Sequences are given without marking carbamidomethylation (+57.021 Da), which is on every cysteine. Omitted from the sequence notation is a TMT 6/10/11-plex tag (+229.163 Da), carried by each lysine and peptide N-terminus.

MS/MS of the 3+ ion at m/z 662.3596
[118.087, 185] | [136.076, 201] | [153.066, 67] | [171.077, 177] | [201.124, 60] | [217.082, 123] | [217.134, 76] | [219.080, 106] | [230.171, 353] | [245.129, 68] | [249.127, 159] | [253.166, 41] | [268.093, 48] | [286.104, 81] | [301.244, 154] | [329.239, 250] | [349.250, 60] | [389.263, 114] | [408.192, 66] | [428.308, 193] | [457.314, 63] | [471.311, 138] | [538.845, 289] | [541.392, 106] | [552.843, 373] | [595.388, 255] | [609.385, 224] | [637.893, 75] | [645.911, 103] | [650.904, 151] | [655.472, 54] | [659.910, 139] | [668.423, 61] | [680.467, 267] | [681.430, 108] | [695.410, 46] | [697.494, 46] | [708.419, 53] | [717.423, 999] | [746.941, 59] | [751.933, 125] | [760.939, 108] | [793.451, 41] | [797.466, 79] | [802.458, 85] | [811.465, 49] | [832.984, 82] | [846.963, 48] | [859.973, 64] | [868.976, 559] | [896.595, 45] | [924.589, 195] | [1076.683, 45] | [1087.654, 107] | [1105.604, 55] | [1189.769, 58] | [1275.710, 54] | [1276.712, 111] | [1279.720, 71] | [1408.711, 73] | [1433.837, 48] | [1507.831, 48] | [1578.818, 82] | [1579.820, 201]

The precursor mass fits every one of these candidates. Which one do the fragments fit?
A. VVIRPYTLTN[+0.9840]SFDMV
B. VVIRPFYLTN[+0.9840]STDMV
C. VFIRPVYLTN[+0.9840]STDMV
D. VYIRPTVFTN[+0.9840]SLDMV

Chosen: B (VVIRPFYLTN[+0.9840]STDMV). Matched b and y fragment ions: 9 for A, 16 for B, 12 for C and 5 for D.

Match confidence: confident
Peak labels: b10++ 717.423, b13++ 868.976, b7++ 552.843, tag ion 230.171, b4-NH3 680.467, b1 329.239, b8++ 609.385, imm(Y) 136.076, b6-NH3 924.589, b2 428.308, y1 118.087, y2 249.127, a1 301.244, b9-H2O++ 650.904, b9++ 659.910, b6++ 471.311, b11-H2O++ 751.933, internal-TN[+0.9840] 217.082, b5-NH3++ 389.263, b11++ 760.939, b7-NH3 1087.654, b3 541.392, b12-H2O++ 802.458, internal-PF-CO 217.134, internal-PF 245.129, internal-PFY 408.192, b13-H2O++ 859.973, b4++ 349.250, b10-H2O++ 708.419, b12++ 811.465, b10 1433.837, b4 697.494